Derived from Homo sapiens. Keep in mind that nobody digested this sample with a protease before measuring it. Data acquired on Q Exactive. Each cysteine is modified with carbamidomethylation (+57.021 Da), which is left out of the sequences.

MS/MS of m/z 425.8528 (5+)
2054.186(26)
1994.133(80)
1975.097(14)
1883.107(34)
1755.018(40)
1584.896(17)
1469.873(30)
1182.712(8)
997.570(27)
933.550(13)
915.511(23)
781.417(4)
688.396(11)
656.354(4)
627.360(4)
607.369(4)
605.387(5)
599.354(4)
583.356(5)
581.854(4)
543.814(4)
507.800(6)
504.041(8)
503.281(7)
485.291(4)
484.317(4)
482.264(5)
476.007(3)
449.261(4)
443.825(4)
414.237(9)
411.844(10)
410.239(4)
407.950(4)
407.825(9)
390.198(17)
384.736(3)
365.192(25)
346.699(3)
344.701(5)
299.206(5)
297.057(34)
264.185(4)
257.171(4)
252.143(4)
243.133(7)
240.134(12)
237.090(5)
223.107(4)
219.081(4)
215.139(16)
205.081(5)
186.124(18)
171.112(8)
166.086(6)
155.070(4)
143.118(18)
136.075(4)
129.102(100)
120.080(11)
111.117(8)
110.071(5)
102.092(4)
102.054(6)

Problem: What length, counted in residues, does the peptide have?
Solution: It contains 22 residues.

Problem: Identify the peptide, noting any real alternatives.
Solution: LEKGLDGAKKAVGGLGKLGKDA, firm

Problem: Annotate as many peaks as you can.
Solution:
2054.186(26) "?"
1994.133(80) "y21-H2O"
1975.097(14) "?"
1883.107(34) "y20"
1755.018(40) "y19"
1584.896(17) "y17"
1469.873(30) "y16"
1182.712(8) "?"
997.570(27) "y11-NH3"
933.550(13) "y20-NH3++"
915.511(23) "y10"
781.417(4) "?"
688.396(11) "y7"
656.354(4) "b6"
627.360(4) "?"
607.369(4) "y13++"
605.387(5) "?"
599.354(4) "?"
583.356(5) "?"
581.854(4) "?"
543.814(4) "?"
507.800(6) "y11++"
504.041(8) "?"
503.281(7) "y5"
485.291(4) "?"
484.317(4) "?"
482.264(5) "?"
476.007(3) "?"
449.261(4) "y10-H2O++"
443.825(4) "?"
414.237(9) "?"
411.844(10) "?"
410.239(4) "b4-H2O"
407.950(4) "?"
407.825(9) "?"
390.198(17) "y4"
384.736(3) "?"
365.192(25) "?"
346.699(3) "?"
344.701(5) "y7++"
299.206(5) "internal KGL"
297.057(34) "?"
264.185(4) "?"
257.171(4) "?"
252.143(4) "y5++"
243.133(7) "b2"
240.134(12) "?"
237.090(5) "?"
223.107(4) "?"
219.081(4) "?"
215.139(16) "a2"
205.081(5) "y2"
186.124(18) "internal KG"
171.112(8) "internal GL"
166.086(6) "?"
155.070(4) "?"
143.118(18) "internal GL-CO"
136.075(4) "?"
129.102(100) "?"
120.080(11) "?"
111.117(8) "?"
110.071(5) "?"
102.092(4) "?"
102.054(6) "immonium E"